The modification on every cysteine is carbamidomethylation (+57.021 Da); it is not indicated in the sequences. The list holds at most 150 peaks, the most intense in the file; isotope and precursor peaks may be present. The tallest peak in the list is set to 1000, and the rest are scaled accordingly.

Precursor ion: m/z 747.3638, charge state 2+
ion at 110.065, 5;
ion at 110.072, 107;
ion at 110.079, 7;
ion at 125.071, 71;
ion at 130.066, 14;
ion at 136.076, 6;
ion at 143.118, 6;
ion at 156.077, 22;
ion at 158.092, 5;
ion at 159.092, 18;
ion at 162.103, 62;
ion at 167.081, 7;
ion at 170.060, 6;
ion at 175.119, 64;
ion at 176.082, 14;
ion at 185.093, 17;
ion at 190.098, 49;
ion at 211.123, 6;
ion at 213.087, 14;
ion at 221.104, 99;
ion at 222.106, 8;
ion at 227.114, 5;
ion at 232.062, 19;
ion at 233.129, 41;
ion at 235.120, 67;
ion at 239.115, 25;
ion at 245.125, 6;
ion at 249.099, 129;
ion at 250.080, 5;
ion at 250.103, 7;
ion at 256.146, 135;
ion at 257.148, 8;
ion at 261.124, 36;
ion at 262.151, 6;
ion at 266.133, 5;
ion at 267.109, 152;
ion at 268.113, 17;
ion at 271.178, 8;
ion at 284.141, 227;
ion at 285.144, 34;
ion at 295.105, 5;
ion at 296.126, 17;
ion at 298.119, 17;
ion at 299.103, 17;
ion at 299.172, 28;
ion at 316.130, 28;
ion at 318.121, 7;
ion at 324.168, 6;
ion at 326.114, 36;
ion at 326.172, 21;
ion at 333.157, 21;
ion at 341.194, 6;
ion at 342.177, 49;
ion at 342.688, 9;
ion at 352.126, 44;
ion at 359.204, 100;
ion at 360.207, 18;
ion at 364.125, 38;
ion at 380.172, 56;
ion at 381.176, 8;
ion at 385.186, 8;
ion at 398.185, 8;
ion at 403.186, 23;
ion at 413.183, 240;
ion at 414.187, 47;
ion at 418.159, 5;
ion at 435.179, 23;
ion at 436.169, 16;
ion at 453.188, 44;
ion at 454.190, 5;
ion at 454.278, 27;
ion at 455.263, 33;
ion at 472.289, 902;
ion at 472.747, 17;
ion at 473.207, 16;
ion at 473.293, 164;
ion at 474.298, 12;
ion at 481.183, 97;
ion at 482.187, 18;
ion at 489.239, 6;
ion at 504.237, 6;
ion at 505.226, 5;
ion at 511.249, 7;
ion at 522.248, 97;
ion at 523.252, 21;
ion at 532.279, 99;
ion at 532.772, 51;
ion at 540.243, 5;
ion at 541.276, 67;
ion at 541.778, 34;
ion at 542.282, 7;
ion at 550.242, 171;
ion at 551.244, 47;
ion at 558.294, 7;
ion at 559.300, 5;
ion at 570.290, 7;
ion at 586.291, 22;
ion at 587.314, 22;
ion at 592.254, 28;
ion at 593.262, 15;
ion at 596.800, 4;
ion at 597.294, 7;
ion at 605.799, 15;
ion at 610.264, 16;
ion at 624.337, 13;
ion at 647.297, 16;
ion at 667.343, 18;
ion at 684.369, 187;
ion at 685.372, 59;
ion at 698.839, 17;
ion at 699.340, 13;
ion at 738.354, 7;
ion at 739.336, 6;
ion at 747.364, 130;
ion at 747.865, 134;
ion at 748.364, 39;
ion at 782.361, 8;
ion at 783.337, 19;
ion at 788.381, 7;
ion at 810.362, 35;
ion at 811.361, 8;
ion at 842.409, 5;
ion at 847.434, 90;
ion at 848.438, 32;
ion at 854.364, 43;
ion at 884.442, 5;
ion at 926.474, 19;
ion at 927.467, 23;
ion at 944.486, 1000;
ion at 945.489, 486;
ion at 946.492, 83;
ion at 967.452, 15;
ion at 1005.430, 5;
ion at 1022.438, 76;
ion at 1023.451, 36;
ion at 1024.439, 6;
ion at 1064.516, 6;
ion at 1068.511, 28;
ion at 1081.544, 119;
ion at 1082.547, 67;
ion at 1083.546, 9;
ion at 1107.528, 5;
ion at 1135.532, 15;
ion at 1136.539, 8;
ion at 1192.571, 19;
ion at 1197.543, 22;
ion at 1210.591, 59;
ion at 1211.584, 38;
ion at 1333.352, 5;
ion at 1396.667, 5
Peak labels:
y1+ +R 175.119
y2+ +S 262.151
y3+ +P 359.204
y4+ +L 472.289
y5+ +D 587.314
y6+ +P 684.369
y6++ 342.688
y7+ +Y 847.434
y8+ +P 944.486
y8++ 472.747
y9+ +H 1081.544
y9++ 541.276
y10+ +E 1210.591
y10++ 605.799
y11+ +W 1396.667
y11++ 698.839
b2+ +PW 284.141
b3+ +E 413.183
b4+ +H 550.242
b5+ +P 647.297
b6+ +Y 810.362
b8+ +PD 1022.438
b9+ +L 1135.532
y1-NH3+ 158.092
y2-NH3+ 245.125
y3-H2O+ 341.194
y3-NH3+ 342.177
y4-H2O+ 454.278
y4-NH3+ 455.263
y5-NH3+ 570.290
y6-NH3+ 667.343
y8-H2O+ 926.474
y8-NH3+ 927.467
y9-NH3+ 1064.516
y10-H2O+ 1192.571
b2-H2O+ 266.133
a2+ 256.146
a3+ 385.186
a4+ 522.248
a6+ 782.361
a9+ 1107.528
p-H2O++ 738.354
p++ 747.364
internal PS-H2O 167.081
internal PS 185.093
internal PD 213.087
internal PY-CO 233.129
internal HP 235.120
internal EH-CO 239.115
internal EH-H2O 249.099
internal PY 261.124
internal EH 267.109
internal WE-H2O 298.119
internal WE 316.130
internal PDL 326.172
internal HPY 398.185
internal WEH-H2O 435.179
internal WEH 453.188
internal PYPD 473.207
internal YPDL 489.239
internal PYPDL 586.291
imm. H 110.072
imm. Y 136.076
imm. W 159.092
internal EH-H2O isotope 250.103
a2+ isotope 257.148
internal EH isotope 268.113
b2+ isotope 285.144
y3+ isotope 360.207
b3+ isotope 414.187
internal WEH isotope 454.190
y4+ isotope 473.293
y4+ 2nd isotope 474.298
a4+ isotope 523.252
y9++ isotope 541.778
y9++ 2nd isotope 542.282
b4+ isotope 551.244
y6+ isotope 685.372
y11++ isotope 699.340
p++ isotope 747.865
p++ 2nd isotope 748.364
b6+ isotope 811.361
y7+ isotope 848.438
y8+ isotope 945.489
y8+ 2nd isotope 946.492
y9+ isotope 1082.547
y9+ 2nd isotope 1083.546
b9+ isotope 1136.539
Peptide call: PWEHPYPDLPSR (confidence 0.99)
PTMs: none
Molecular formula: C70H96N18O19
Precursor error: +2.1 ppm
Intensity explained: 82%
Residues whose order the peaks leave open: none

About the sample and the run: Species sampled: Homo sapiens. Fragmentation by HCD.